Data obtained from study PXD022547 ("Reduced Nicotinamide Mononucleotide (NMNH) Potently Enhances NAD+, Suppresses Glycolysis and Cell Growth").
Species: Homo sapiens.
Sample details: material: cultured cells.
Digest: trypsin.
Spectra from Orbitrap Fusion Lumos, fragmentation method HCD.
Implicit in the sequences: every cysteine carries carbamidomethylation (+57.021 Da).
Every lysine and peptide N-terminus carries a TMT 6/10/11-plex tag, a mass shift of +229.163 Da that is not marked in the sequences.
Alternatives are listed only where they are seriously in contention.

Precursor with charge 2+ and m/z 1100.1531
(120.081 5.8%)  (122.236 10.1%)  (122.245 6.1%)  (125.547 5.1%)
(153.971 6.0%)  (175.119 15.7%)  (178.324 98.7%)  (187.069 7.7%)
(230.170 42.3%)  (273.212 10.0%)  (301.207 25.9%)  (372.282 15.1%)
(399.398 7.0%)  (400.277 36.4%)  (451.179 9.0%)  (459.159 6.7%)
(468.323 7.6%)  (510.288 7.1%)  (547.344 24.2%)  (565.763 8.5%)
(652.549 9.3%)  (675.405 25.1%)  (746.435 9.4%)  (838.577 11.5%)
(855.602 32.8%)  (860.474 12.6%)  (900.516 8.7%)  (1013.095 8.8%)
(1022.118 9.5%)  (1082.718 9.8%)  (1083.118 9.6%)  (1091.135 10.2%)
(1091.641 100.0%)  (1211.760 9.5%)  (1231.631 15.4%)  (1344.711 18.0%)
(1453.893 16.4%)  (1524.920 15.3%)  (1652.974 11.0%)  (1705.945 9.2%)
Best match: AVFQANQENLPILKR (high)
PTMs: only the fixed ones
Molecular formula: C94[13C]8H169N25[15N]2O26
Calculated monoisotopic mass: 2198.2941 Da
Precursor error: -1.1 ppm
Explained intensity: 69%
Bonds covered: 11 of 14
Taxon: Homo sapiens
Peak identities: y1 (175.119), y5 (855.602), y7 (1082.718), y8 (1211.760), y10 (1453.893), y11 (1524.920), y12 (1652.974), y13^2 (900.516), b1 (301.207), b2 (400.277), b3 (547.344), b4 (675.405), b5 (746.435), b6 (860.474), b9 (1231.631), b10 (1344.711), b14^2 (1013.095), y5-NH3 (838.577), a1 (273.212), a2 (372.282), p-H2O^2 (1091.135), p-NH3^2 (1091.641), immonium F (120.081), tag ion (230.170)